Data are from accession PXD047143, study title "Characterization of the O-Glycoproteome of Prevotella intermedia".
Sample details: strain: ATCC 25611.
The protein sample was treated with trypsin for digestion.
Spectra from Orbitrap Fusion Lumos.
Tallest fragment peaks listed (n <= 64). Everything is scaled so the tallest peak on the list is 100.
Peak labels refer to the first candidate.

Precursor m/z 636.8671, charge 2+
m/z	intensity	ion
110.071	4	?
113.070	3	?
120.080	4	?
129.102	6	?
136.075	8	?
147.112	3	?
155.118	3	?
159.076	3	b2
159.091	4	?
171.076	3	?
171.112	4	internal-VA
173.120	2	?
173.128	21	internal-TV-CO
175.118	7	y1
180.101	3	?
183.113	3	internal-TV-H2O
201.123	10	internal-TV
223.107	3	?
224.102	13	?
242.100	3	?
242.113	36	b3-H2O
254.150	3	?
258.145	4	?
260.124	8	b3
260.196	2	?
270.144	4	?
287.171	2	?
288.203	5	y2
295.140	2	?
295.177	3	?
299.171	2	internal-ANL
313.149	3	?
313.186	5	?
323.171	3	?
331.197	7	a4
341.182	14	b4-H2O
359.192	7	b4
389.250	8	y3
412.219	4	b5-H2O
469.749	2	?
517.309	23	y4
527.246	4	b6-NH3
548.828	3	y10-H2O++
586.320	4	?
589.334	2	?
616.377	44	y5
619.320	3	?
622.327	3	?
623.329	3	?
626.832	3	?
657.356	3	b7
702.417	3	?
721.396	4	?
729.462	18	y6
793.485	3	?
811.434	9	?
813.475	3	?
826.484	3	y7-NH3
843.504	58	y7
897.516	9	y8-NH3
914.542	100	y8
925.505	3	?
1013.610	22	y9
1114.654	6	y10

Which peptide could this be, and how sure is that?
ASTVANLVQTLR, very high